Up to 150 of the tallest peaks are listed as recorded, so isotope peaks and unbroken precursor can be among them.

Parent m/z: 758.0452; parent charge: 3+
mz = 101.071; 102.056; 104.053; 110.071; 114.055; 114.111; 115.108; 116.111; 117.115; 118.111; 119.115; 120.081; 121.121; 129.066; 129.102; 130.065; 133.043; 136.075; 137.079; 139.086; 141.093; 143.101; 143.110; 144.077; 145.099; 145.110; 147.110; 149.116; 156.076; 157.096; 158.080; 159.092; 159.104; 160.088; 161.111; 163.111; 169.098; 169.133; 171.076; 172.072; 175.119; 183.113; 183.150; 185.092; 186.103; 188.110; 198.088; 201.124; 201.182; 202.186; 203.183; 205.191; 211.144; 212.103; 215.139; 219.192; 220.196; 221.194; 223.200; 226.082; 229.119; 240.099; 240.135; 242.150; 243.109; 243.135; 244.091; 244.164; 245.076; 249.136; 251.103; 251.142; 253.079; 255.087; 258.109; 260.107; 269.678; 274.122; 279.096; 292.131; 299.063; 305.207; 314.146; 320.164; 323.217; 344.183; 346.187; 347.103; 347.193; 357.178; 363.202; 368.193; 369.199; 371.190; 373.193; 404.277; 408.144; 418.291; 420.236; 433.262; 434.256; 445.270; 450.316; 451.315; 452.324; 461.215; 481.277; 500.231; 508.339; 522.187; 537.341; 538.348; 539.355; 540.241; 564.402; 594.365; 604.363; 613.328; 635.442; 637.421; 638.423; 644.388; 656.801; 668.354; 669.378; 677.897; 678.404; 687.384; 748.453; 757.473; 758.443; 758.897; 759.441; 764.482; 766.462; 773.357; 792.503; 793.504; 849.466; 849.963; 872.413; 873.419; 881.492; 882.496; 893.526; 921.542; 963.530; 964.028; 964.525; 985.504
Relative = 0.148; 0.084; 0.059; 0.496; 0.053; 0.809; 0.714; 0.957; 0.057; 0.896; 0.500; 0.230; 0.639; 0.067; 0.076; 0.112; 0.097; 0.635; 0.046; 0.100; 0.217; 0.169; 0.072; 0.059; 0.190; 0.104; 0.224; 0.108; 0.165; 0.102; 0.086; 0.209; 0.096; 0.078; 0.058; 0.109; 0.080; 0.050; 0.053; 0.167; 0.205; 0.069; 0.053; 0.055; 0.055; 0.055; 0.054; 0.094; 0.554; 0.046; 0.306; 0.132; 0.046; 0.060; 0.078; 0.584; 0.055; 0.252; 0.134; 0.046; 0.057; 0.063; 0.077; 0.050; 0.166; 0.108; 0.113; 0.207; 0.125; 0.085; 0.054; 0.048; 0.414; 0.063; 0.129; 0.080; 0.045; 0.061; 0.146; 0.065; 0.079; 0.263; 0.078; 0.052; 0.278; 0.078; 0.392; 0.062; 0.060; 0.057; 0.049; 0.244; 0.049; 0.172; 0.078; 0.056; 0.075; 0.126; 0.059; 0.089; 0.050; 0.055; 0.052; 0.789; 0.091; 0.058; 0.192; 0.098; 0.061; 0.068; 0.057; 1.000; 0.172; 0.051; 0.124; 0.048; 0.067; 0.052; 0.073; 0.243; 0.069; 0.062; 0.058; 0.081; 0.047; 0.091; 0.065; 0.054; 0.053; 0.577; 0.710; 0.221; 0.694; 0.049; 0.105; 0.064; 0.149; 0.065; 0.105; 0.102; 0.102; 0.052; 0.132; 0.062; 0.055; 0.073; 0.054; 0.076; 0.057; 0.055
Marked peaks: 538.348 y2; 116.111 reporter ion; 118.111 reporter ion; 114.111 reporter ion; 451.315 y1; 115.108 reporter ion; 121.121 reporter ion; 136.075 Imm-Y; 119.115 reporter ion; 637.421 y3; 371.190 b3; 539.355 y2 isotope; 101.071 Imm-Q; 881.492 y5; 244.091 internal AGD; 243.135 b2; 766.462 y4; 872.413 b7; 500.231 b4; 133.043 Imm-C(cam); 102.056 Imm-E; 373.193 internal LC[Carbamidomethyl]V; 215.139 a2; 638.423 y3 isotope; 773.357 b6; 882.496 y5 isotope; 357.178 internal IAGD; 117.115 reporter ion; 985.504 b8; 748.453 y4-H2O; 613.328 b5; 873.419 b7 isotope; 242.150 internal IAG; 137.079 Imm-Y isotope; 269.678 y2²⁺
Likeliest peptide: LEQELC[Carbamidomethyl]VIAGDYDEVSK[iTRAQ8plex]
Probability correct: 99%
Modifications: carbamidomethylation on C6 and an iTRAQ 8-plex tag on K17; Molecular formula: C91[13C]7H158N23[15N]O35S; Precursor mass error: -4.8 ppm; Matched intensity: 39%; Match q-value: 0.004; Source protein: Paramyosin (C7M84_006921, A0A3R7QCP1); Organism: Penaeus vannamei; Measured neutral mass: 2271.114 Da

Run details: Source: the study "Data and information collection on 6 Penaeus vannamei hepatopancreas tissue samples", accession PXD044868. The sample was obtained from Penaeus vannamei. The proteins were cleaved with trypsin. Instrument: Q Exactive HF.